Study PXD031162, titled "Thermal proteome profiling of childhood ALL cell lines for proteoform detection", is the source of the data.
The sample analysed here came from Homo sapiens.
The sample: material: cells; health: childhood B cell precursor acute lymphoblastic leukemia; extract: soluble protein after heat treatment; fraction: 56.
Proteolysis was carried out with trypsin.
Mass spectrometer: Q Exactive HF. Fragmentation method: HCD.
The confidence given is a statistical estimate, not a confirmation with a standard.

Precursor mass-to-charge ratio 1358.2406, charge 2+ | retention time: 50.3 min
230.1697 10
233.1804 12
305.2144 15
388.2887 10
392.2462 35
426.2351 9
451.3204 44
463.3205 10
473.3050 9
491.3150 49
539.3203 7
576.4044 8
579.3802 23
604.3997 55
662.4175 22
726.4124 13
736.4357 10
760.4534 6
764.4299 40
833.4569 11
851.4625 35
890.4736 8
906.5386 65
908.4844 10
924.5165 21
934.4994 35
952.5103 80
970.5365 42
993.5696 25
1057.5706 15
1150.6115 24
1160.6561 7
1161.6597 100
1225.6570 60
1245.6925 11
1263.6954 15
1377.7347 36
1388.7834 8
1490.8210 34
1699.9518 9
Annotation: 1161.6597 (y8-CH4SO) | 952.5103 (b6) | 906.5386 (y5-CH4SO) | 1225.6570 (y8) | 604.3997 (b3) | 491.3150 (b2) | 451.3204 (y1) | 970.5365 (y5) | 764.4299 (b4) | 1377.7347 (b10) | 934.4994 (b6-H2O) | 851.4625 (b5) | 392.2462 (b1) | 1490.8210 (b11) | 993.5696 (y6-CH4SO) | 1150.6115 (b8) | 579.3802 (y2) | 662.4175 (y3-CH4SO) | 924.5165 (a6) | 1263.6954 (b9) | 305.2144 (cleaved tag) | 1057.5706 (y6) | 726.4124 (y3) | 1245.6925 (b9-H2O) | 833.4569 (b5-H2O) | 463.3205 (a2) | 736.4357 (a4) | 473.3050 (b2-H2O) | 426.2351 (internal PTIN) | 1388.7834 (y10-CH4SO) | 576.4044 (a3) | 539.3203 (internal PTINI)
Possible identities: {"(tmtpro)-SVLC(cam)STPTINIPASPFM(ox)QK(tmtpro)": 0.99}
Formula: C108[13C]14H201N25[15N]4O35S2; Calculated mass: 2714.4632 Da; Mass error: +1.3 ppm; Matched intensity: 93%; Bond coverage: 15 of 18; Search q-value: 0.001; Species: Homo sapiens; Observed mass: 2714.467 Da